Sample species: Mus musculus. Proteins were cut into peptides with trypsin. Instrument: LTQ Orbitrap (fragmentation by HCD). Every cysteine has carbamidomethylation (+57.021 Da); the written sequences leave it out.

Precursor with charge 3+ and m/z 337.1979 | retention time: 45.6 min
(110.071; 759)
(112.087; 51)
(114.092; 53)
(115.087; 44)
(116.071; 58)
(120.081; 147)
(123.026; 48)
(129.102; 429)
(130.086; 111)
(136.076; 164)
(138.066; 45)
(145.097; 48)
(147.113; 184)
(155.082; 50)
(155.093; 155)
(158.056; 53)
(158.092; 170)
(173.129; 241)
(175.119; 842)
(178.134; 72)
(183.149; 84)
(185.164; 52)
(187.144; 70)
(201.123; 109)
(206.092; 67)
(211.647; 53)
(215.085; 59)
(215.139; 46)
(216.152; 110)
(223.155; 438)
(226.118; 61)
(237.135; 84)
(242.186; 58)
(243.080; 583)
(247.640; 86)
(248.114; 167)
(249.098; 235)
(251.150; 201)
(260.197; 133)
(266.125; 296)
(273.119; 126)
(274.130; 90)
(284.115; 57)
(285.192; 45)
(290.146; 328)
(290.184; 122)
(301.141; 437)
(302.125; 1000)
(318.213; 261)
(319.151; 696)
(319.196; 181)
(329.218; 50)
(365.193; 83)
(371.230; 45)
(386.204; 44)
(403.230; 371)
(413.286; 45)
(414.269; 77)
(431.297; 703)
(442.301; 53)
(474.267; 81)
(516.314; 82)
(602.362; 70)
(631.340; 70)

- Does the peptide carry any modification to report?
  Nope.

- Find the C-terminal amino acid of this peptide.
  R (arginine).

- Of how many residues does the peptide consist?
  The peptide has 8 residues.

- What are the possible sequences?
  HIKDLLDR (prob. 99%)

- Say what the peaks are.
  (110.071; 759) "imm H"
(112.087; 51) "imm R-NH3"
(114.092; 53) "unassigned"
(115.087; 44) "unassigned"
(116.071; 58) "unassigned"
(120.081; 147) "unassigned"
(123.026; 48) "unassigned"
(129.102; 429) "unassigned"
(130.086; 111) "unassigned"
(136.076; 164) "unassigned"
(138.066; 45) "unassigned"
(145.097; 48) "unassigned"
(147.113; 184) "unassigned"
(155.082; 50) "unassigned"
(155.093; 155) "unassigned"
(158.056; 53) "unassigned"
(158.092; 170) "y1-NH3+"
(173.129; 241) "unassigned"
(175.119; 842) "y1+"
(178.134; 72) "unassigned"
(183.149; 84) "unassigned"
(185.164; 52) "unassigned"
(187.144; 70) "unassigned"
(201.123; 109) "unassigned"
(206.092; 67) "unassigned"
(211.647; 53) "unassigned"
(215.085; 59) "unassigned"
(215.139; 46) "unassigned"
(216.152; 110) "unassigned"
(223.155; 438) "a2+"
(226.118; 61) "unassigned"
(237.135; 84) "unassigned"
(242.186; 58) "unassigned"
(243.080; 583) "unassigned"
(247.640; 86) "b4++"
(248.114; 167) "unassigned"
(249.098; 235) "unassigned"
(251.150; 201) "b2+"
(260.197; 133) "unassigned"
(266.125; 296) "unassigned"
(273.119; 126) "y2-NH3+"
(274.130; 90) "unassigned"
(284.115; 57) "unassigned"
(285.192; 45) "unassigned"
(290.146; 328) "y2+"
(290.184; 122) "unassigned"
(301.141; 437) "unassigned"
(302.125; 1000) "unassigned"
(318.213; 261) "unassigned"
(319.151; 696) "unassigned"
(319.196; 181) "unassigned"
(329.218; 50) "unassigned"
(365.193; 83) "unassigned"
(371.230; 45) "unassigned"
(386.204; 44) "y3-NH3+"
(403.230; 371) "y3+"
(413.286; 45) "unassigned"
(414.269; 77) "unassigned"
(431.297; 703) "unassigned"
(442.301; 53) "unassigned"
(474.267; 81) "unassigned"
(516.314; 82) "y4+"
(602.362; 70) "unassigned"
(631.340; 70) "y5+"